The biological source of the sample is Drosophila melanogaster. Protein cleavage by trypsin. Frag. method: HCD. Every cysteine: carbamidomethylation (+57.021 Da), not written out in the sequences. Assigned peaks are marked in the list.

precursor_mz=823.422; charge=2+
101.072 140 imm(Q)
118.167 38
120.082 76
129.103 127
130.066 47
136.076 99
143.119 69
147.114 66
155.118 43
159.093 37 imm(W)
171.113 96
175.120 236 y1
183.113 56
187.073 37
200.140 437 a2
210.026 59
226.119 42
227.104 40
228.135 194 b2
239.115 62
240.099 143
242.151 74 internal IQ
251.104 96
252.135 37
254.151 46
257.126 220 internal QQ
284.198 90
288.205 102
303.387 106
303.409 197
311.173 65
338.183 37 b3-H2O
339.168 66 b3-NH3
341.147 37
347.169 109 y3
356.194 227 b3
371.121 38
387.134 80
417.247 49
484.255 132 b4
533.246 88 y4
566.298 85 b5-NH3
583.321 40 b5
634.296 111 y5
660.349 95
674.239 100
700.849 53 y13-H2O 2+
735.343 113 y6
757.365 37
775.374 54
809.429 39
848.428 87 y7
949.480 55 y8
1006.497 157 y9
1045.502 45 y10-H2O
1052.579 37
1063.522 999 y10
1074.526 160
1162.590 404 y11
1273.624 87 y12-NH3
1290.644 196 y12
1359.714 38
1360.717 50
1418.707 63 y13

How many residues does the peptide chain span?
The peptide is 15 residues long.

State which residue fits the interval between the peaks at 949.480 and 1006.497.
The match is glycine (G): gap 57.017, residue mass 57.021.

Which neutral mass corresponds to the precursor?
Taking the proton mass 1.00728 off the m/z and then multiplying by 2 gives 1644.829 Da.

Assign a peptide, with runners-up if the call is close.
NIQQVGGTLTTWGDR (prob. 99%)

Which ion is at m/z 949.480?
At m/z 949.480: y8, corresponding to the last 8 residues (TLTTWGDR), charge 1+.

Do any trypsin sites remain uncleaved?
None present.

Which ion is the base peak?
The ion observed at m/z 1063.522 is y10. It represents the last 10 residues (GGTLTTWGDR), charge 1+.

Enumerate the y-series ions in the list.
y1, y3, y4, y5, y6, y7, y8, y9, y10, y11, y12 and y13.